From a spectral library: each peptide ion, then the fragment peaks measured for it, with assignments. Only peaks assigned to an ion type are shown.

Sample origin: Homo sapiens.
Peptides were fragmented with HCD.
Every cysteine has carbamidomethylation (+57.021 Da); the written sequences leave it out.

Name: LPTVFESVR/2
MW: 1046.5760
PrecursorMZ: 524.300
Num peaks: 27
120.0815 40 imm(F)
158.0932 5 y1-NH3
171.1133 16 internal PT-CO
173.1292 14 internal TV-CO
175.1197 40 y1
181.0979 18 internal PT-H2O
183.1139 7 internal TV-H2O
183.1499 19 a2
199.1088 20 internal PT
201.1244 13 internal TV
211.1451 14 b2
257.1611 4 y2-NH3
274.1893 8 y2
280.1664 14 internal PTV-H2O
294.1833 10 b3-H2O
298.1780 6 internal PTV
312.1940 9 b3
344.1953 2 y3-NH3
361.2209 21 y3
376.1907 2 internal VFE
467.7556 8 y8^2
490.2653 21 y4
637.3330 100 y5
736.4023 69 y6
819.4471 5 y7-H2O
837.4498 77 y7
934.5029 17 y8
P(correct): 90%

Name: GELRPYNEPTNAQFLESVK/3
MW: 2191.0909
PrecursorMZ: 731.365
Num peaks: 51
120.0801 10 imm(F)
129.1015 13 y1-H2O
130.0855 18 y1-NH3
136.0749 7 imm(Y)
147.1118 24 y1
159.0753 11 a2
171.1115 14 internal PT-CO
181.0959 11 internal PT-H2O
187.0702 12 b2
199.1064 11 internal PT
226.0807 12 internal NE-H2O
228.1689 6 y2-H2O
233.1269 32 internal PY-CO
233.1622 8 internal FL-CO
243.1325 7 internal EL
244.0911 7 internal NE
246.1798 10 y2
261.1210 14 internal PY
261.1571 8 internal FL
270.1906 13 internal LR
295.1374 9 internal PTN-H2O
313.1484 12 internal PTN
333.2109 43 y3
375.1633 15 internal PYN
384.1848 10 internal PTNA
415.7097 7 b7^2
416.7295 6 y7-H2O^2
444.2423 20 y4-H2O
456.2529 52 b4
462.2534 32 y4
471.7182 7 b8-NH3^2
480.2295 12 b8^2
504.2047 12 internal PYNE
575.3362 36 y5
617.3231 7 y11^2
688.3749 13 a6
699.3392 7 b6-NH3
716.3681 21 b6
722.4037 58 y6
802.4149 7 a7
830.4101 53 b7
833.4368 29 y7-NH3
850.4625 24 y7
921.4987 28 y8
931.4584 48 a8
942.4250 11 b8-NH3
959.4518 100 b8
1035.5392 24 y9
1136.5879 11 y10
1216.6198 7 y11-NH3
1233.6385 13 y11
P(correct): 99%

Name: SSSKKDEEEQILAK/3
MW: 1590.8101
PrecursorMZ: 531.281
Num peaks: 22
129.1033 100 y1-H2O
130.0878 48 y1-NH3
147.0778 74 a2
147.1140 88 y1
175.0729 44 b2
218.1514 74 y2
331.2372 42 y3
444.3202 26 y4
473.2618 17 y12^3
502.2699 18 y13^3
525.2769 54 parent-H2O^3
525.6108 73 parent-NH3^3
525.9457 80 parent-NH3^3 iso1
566.2551 20 b10-NH3^2
572.3829 17 y5
574.7599 27 b10^2
601.8206 41 y10^2
701.4176 45 y6
709.3875 71 y12^2
709.8871 78 y12^2 iso1
752.8993 45 y13^2
1074.5507 19 y9
P(correct): 99%

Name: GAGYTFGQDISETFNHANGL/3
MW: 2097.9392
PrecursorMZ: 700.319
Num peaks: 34
110.0724 11 imm(H)
120.0818 48 imm(F)
129.0664 19 b2
132.1024 19 y1
136.0764 83 imm(Y)
186.0884 30 b3
189.1240 53 y2
201.1241 18 internal IS
217.0826 13 internal SE
252.1098 15 internal NH
301.1165 26 internal GQD
306.1455 12 internal TFG
321.1557 99 a4
349.1515 17 b4
422.2056 30 a5
432.1905 17 b5-H2O
448.1838 57 internal FGQD
450.1988 14 b5
511.2669 15 y5
579.2575 55 b6-H2O
608.2791 31 y6-NH3
625.3051 25 y6
636.2815 15 b7-H2O
755.3392 27 y7-NH3
772.3736 57 y7
816.3687 18 y15-H2O^2
856.4011 27 y8-NH3
873.4223 61 y8
897.3787 76 b9
985.4418 25 y9-NH3
1002.4633 26 y9
1071.4912 52 y10-H2O
1072.4769 90 y10-NH3
1089.5137 100 y10
P(correct): 99%

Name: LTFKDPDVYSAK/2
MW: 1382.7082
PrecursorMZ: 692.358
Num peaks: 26
120.0807 47 imm(F)
129.1021 76 y1-H2O
130.0857 14 y1-NH3
136.0755 39 imm(Y)
147.1126 30 y1
187.1437 35 a2
197.1276 17 b2-H2O
215.1380 19 b2
218.1491 12 y2
276.1697 24 internal FK
305.1810 23 y3
344.1945 15 b3-H2O
391.1956 16 internal FKD
468.2456 14 y4
511.7572 7 y9^2
567.3146 26 y5
585.2964 25 y10^2
605.3264 18 b5
635.8167 20 y11^2
683.3448 21 parent-H2O^2
779.3914 100 y7
817.4095 7 b7
894.4146 63 y8
916.4687 6 b8
1022.5139 26 y9
1169.5967 23 y10
P(correct): 99%

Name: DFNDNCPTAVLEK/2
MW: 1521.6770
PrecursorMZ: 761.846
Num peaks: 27
120.0809 26 imm(F)
129.1023 16 y1-H2O
130.0864 14 y1-NH3
133.0430 6 imm(C(cam))
147.1129 36 y1
230.0775 15 internal ND
235.1078 94 a2
258.1450 18 y2-H2O
263.1026 24 b2
275.0807 8 internal NC
276.1557 22 y2
369.2142 13 internal PTAV
377.1450 7 b3
389.2397 55 y3
488.3127 18 y4
492.1712 9 b4
504.1493 6 internal NDNC
559.3452 15 y5
589.1909 9 b5-NH3
606.2164 9 b5
660.3887 7 y6
757.4452 100 y7
766.2443 12 b6
917.4776 30 y8
1031.5188 22 y9
1146.5487 17 y10
1260.5854 9 y11
P(correct): 99%